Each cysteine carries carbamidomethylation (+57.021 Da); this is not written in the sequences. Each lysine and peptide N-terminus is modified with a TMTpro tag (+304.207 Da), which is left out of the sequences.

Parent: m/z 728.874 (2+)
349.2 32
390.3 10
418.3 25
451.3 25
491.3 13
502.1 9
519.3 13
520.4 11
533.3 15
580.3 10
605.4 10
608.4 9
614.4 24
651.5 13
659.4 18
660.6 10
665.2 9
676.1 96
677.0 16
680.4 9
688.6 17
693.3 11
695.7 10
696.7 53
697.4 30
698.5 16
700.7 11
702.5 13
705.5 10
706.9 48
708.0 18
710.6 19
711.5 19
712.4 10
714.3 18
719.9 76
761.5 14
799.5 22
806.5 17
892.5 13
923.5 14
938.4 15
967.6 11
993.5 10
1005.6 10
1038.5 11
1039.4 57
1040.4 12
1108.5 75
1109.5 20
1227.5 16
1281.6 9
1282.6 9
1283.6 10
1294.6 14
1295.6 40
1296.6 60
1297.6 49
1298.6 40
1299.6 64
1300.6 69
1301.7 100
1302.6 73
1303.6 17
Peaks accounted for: y3 +SSR 349.2; y8 938.4; y9 +T 1039.4; b1 +I 418.3; b2 +T 519.3; b4 +NQ 761.5; b5 +M 892.5; b6 +T 993.5; b7 +D 1108.5; b9 +SS 1282.6; a1 390.3; a2 491.3; a3 605.4; p-H2O++ 719.9; y9 13C 1040.4; b7 13C 1109.5
Sequence: ITNQMTDSSR (prob. 0.99)
Mods: only the fixed ones
Molecular formula: C52[13C]7H102N16[15N]2O22S
Explained intensity: 25%
Cleavages seen: 7 of 9
Source protein: Disheveled-associated activator of morphogenesis 1 (DAAM1, Q9Y4D1)
Position in protein: 1060-1069
Precursor neutral mass: 1455.733 Da
Order not fixed by the main ion series: N3-Q4

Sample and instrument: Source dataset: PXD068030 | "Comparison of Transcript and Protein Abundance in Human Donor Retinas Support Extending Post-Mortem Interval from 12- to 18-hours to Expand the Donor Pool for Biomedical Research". Taxon: Homo sapiens. Experimental condition: material: retina (macular punch inferior to fovea); mixed in multiplex: post-mortem interval 12 h and 18 h, 7 donors; fraction: high pH fraction 21% acetonitrile. Protease for the digest: trypsin. Instrument: Orbitrap Eclipse, CID. Expect fragment mass errors of up to 0.5 m/z.